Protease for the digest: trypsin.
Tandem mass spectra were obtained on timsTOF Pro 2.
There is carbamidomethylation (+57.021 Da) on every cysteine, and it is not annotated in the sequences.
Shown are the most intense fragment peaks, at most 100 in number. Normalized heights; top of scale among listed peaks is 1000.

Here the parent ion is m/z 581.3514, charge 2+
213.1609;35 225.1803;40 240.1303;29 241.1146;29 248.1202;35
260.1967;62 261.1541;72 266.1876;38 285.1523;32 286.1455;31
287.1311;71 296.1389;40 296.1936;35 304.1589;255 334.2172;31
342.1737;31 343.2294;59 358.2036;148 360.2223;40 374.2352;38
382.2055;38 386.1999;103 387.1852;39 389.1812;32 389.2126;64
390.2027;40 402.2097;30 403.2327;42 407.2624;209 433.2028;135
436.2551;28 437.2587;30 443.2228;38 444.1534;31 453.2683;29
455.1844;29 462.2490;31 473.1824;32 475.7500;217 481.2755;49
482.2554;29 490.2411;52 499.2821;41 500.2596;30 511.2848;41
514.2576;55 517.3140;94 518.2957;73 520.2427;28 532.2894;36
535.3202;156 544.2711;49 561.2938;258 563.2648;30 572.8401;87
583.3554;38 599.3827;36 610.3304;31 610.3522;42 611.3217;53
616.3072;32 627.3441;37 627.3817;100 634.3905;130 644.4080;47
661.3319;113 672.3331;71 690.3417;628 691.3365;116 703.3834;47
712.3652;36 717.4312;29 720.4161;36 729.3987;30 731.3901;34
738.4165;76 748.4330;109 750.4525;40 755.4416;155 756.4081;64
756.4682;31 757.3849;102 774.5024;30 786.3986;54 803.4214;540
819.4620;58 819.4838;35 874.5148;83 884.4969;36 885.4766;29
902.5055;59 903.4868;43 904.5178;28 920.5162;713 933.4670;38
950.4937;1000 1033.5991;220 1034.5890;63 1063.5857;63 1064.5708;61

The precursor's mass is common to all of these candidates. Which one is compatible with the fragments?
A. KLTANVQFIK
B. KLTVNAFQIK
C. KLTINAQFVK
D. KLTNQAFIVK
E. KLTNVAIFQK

A
Count of matched b and y ions: 13 for A, 10 for B, 5 for C, 5 for D and 7 for E.

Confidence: 99%
Identified fragments:
mz,ion
260.1967,y2
285.1523,int. ANV
287.1311,int. TAN
342.1737,int. NVQ
343.2294,b3
386.1999,int. TANV
407.2624,y3
511.2848,b5-NH3
517.3140,y9²⁺
518.2957,y4-NH3
535.3202,y4
572.8401,parent-NH3²⁺
599.3827,a6
610.3522,b6-NH3
627.3817,b6
634.3905,y5
738.4165,b7-NH3
748.4330,y6
755.4416,b7
819.4620,y7
874.5148,a8
884.4969,b8-H2O
885.4766,b8-NH3
902.5055,b8
903.4868,y8-NH3
920.5162,y8
1033.5991,y9
Probable second peptide in the scan: VLFLEKEER (2+, m/z 581.83): b2 213.1609, y2 304.1589, y3 433.2028, y4 561.2938, y5 690.3417, y6 803.4214, y7 950.4937